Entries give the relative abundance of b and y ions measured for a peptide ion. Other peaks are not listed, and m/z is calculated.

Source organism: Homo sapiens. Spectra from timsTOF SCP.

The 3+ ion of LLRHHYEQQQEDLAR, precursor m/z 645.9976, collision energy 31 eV
- 1116.528; 41 [y(9)]
- 987.485; 41 [y(8)]
- 949.500; 19 [b(7)]
- 859.427; 54 [y(7)]
- 731.863; 6 [b(11) 2+]
- 731.368; 59 [y(6)]
- 708.829; 68 [y(11) 2+]
- 667.342; 54 [b(10) 2+]
- 657.394; 57 [b(5)]
- 603.312; 100 [b(9) 2+]
- 603.310; 63 [y(5)]
- 539.283; 73 [b(8) 2+]
- 520.335; 43 [b(4)]
- 475.254; 88 [b(7) 2+]
- 474.267; 64 [y(4)]
- 410.732; 23 [b(6) 2+]
- 383.277; 64 [b(3)]
- 359.240; 83 [y(3)]
- 246.156; 65 [y(2)]

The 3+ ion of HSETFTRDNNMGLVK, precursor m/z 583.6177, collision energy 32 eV
- 890.440; 23 [y(8)]
- 806.393; 34 [y(14) 2+]
- 775.413; 35 [y(7)]
- 762.877; 18 [y(13) 2+]
- 752.336; 43 [b(13) 2+]
- 695.794; 40 [b(12) 2+]
- 661.370; 15 [y(6)]
- 602.257; 100 [b(5)]
- 601.763; 49 [b(10) 2+]
- 354.141; 24 [b(3)]
- 331.189; 47 [y(6) 2+]

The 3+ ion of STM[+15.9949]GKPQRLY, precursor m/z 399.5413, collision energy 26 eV
- 861.494; 51 [y(7)]
- 804.473; 43 [y(6)]
- 676.378; 100 [y(5)]
- 579.325; 12 [y(4)]
- 555.292; 55 [y(9) 2+]
- 504.768; 80 [y(8) 2+]
- 451.729; 60 [b(8) 2+]
- 451.266; 70 [y(3)]
- 431.251; 75 [y(7) 2+]
- 402.740; 57 [y(6) 2+]
- 338.692; 93 [y(5) 2+]

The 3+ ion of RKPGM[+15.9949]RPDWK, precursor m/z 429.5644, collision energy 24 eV
- 570.790; 36 [b(9) 2+]
- 545.272; 46 [y(4)]
- 477.751; 100 [b(8) 2+]
- 448.219; 64 [y(3)]
- 371.711; 57 [b(6) 2+]
- 333.192; 52 [y(2)]

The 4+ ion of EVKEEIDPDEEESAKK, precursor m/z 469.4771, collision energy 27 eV
- 935.432; 44 [y(8)]
- 820.405; 38 [y(7)]
- 615.298; 24 [b(5)]
- 574.259; 58 [y(10) 2+]
- 562.320; 53 [y(5)]
- 516.746; 64 [y(9) 2+]
- 486.256; 47 [b(4)]
- 433.277; 62 [y(4)]
- 357.213; 60 [b(3)]
- 346.185; 100 [y(6) 2+]
- 275.208; 60 [y(2)]

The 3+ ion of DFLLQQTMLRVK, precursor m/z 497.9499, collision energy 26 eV
- 1003.572; 5 [y(8)]
- 875.513; 48 [y(7)]
- 747.455; 46 [y(6)]
- 646.407; 60 [y(5)]
- 617.329; 48 [b(5)]
- 615.374; 53 [y(10) 2+]
- 558.832; 100 [y(9) 2+]
- 515.366; 49 [y(4)]
- 502.289; 5 [y(8) 2+]
- 489.271; 62 [b(4)]
- 376.187; 45 [b(3)]
- 263.103; 82 [b(2)]

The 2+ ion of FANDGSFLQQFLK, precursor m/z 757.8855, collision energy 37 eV
- 1296.658; 45 [y(11)]
- 1182.615; 49 [y(10)]
- 1067.588; 48 [y(9)]
- 1010.567; 50 [y(8)]
- 980.447; 37 [b(9)]
- 923.535; 39 [y(7)]
- 776.466; 53 [y(6)]
- 739.305; 6 [b(7)]
- 663.382; 74 [y(5)]
- 592.236; 78 [b(6)]
- 535.324; 71 [y(4)]
- 505.204; 53 [b(5)]
- 448.183; 50 [b(4)]
- 407.265; 100 [y(3)]
- 333.156; 60 [b(3)]
- 260.197; 83 [y(2)]

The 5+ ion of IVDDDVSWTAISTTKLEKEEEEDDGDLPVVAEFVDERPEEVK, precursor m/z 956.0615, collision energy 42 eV
- 1323.109; 93 [y(23) 2+]
- 1031.468; 60 [b(9)]
- 871.952; 75 [y(15) 2+]
- 744.341; 100 [b(7)]
- 558.241; 44 [b(5)]
- 375.224; 8 [y(3)]
- 328.187; 65 [b(3)]
- 213.160; 97 [b(2)]

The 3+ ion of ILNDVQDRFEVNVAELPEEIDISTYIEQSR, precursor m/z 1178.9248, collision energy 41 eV
- 1680.828; 25 [b(29) 2+]
- 1679.812; 37 [y(14)]
- 1542.791; 20 [b(13)]
- 1453.717; 39 [y(12)]
- 1324.674; 68 [y(11)]
- 1320.164; 82 [b(23) 2+]
- 1276.648; 86 [b(22) 2+]
- 1220.106; 86 [b(21) 2+]
- 1211.590; 27 [y(10)]
- 1162.592; 68 [b(20) 2+]
- 1153.082; 68 [y(20) 2+]
- 1106.050; 53 [b(19) 2+]
- 1101.569; 40 [b(9)]
- 1096.563; 19 [y(9)]
- 1041.529; 47 [b(18) 2+]
- 983.479; 59 [y(8)]
- 977.007; 57 [b(17) 2+]
- 928.481; 92 [b(16) 2+]
- 896.952; 57 [y(15) 2+]
- 896.447; 32 [y(7)]
- 871.939; 62 [b(15) 2+]
- 840.410; 84 [y(14) 2+]
- 807.418; 48 [b(14) 2+]
- 798.399; 20 [b(7)]
- 795.400; 69 [y(6)]
- 771.899; 93 [b(13) 2+]
- 722.365; 88 [b(12) 2+]
- 665.344; 71 [b(11) 2+]
- 632.336; 68 [y(5)]
- 519.252; 58 [y(4)]
- 456.245; 65 [b(4)]
- 390.210; 100 [y(3)]
- 262.151; 84 [y(2)]

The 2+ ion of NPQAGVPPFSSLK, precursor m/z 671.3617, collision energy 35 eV
- 1002.562; 79 [y(10)]
- 775.435; 30 [y(7)]
- 678.382; 60 [y(6)]
- 567.289; 28 [b(6)]
- 411.199; 54 [b(4)]
- 347.229; 100 [y(3)]